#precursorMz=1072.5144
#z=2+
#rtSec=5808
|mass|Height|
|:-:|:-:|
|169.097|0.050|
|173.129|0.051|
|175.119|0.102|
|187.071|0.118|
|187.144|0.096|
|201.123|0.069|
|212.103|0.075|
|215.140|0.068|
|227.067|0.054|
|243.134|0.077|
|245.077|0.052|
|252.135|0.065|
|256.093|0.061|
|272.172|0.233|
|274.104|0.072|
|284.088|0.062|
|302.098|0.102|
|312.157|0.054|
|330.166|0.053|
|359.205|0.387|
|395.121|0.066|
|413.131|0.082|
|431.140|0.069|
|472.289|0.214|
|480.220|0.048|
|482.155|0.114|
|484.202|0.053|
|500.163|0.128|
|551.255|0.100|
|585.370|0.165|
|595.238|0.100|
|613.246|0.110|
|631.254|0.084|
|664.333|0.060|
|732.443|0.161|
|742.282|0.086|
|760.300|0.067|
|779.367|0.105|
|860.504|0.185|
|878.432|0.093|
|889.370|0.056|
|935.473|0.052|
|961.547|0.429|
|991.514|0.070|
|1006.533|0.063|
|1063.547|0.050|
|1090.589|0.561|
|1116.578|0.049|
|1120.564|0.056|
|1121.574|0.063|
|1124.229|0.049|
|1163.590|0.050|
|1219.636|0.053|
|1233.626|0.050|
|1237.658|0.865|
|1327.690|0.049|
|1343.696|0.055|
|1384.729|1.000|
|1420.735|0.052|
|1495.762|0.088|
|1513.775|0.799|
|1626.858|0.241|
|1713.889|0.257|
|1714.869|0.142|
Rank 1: EDGESLEFFETQFILSPR, probability 0.99
PTMs: none; Calculated mass: 2143.0110 Da; Share of listed intensity explained: 77%; Bond coverage: 16 of 17; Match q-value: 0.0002; From protein: TRAF-interacting protein with FHA domain-containing protein A (TIFA, Q96CG3); Protein's organism: Homo sapiens; Stretches of unproven order: E1-D2
Peaks accounted for: 173.129 (SL-CO internal); 175.119 (y1); 187.071 (GE internal); 201.123 (SL internal); 215.140 (LE-CO internal); 227.067 (b2-H2O); 243.134 (LE internal); 245.077 (b2); 272.172 (y2); 274.104 (a3); 284.088 (b3-H2O); 302.098 (b3); 312.157 (ESL-H2O internal); 330.166 (ESL internal); 359.205 (y3); 413.131 (b4-H2O); 431.140 (b4); 472.289 (y4); 500.163 (b5-H2O); 585.370 (y5); 613.246 (b6-H2O); 631.254 (b6); 732.443 (y6); 760.300 (b7); 860.504 (y7); 961.547 (y8); 1090.589 (y9); 1237.658 (y10); 1384.729 (y11); 1495.762 (y12-H2O); 1513.775 (y12); 1626.858 (y13); 1713.889 (y14)

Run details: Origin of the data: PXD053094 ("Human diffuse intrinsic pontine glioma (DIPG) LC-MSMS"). The sample analysed here came from Homo sapiens. Conditions of this sample: material: anti-Flag immunoprecipitate from whole-cell lysate; extract: Flag affinity pull-down, SDS-PAGE gel bands. Proteolysis was carried out with trypsin. Spectra were recorded on Q Exactive HF using HCD fragmentation.